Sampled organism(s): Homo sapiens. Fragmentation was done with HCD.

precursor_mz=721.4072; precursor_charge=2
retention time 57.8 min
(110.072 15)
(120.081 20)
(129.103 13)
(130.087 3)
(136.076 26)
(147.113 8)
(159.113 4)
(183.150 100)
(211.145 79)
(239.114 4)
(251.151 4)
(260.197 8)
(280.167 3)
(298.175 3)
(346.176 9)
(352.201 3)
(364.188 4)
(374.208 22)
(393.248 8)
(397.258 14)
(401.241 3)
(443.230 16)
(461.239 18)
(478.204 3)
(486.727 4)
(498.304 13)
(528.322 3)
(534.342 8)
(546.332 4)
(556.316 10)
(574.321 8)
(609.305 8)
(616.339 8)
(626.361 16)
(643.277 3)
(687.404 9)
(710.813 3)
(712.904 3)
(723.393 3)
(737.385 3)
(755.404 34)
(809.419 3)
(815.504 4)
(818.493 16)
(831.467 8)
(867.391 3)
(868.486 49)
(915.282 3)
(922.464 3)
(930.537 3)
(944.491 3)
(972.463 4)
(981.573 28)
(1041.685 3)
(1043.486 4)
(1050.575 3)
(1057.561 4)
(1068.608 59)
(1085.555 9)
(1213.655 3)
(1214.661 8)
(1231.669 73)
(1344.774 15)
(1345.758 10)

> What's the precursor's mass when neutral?
Subtract 1.00728 from the m/z and multiply the result by 2: 1440.800 Da.

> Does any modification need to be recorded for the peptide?
No, none to report.

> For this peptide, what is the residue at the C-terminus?
Lysine, K.

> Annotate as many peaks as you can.
y(1) at 147.113, y(2) at 260.197, y(3) at 397.258, y(4) at 498.304, y(5) at 626.361, y(6) at 755.404, y(7) at 868.486, y(8) at 981.573, y(9) at 1068.608, y(10) at 1231.669, y(10)^2 at 616.339, b(2) at 211.145, b(3) at 374.208, b(4) at 461.239, b(5) at 574.321, b(6) at 687.404, y(1)-18 at 129.103, y(1)-17 at 130.087, y(6)-18 at 737.385, y(10)-18 at 1213.655, y(10)-17 at 1214.661, b(4)-18 at 443.230, b(5)-18 at 556.316, a(2) at 183.150, a(5) at 546.332, precursor-17^2 at 712.904, internal-TH at 239.114, internal-HL at 251.151, internal-LYS-18 at 346.176, internal-THL at 352.201, internal-LYS at 364.188, immonium H at 110.072, immonium Y at 136.076

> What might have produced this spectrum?
PLYSLLEQTHLK
Assignment confidence: almost certain

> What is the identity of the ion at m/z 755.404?
The peak at m/z 755.404 comes from y(6), that is, the last 6 residues (EQTHLK), charge 1+.

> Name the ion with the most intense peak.
m/z 183.150 is identified as a(2), representing the first 2 residues (PL), charge 1+, minus CO.

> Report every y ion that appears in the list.
y1, y2, y3, y4, y5, y6, y7, y8, y9 and y10.

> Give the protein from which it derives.
Heat shock protein 105 kDa (HSPH1, Q92598), residues 320 to 331.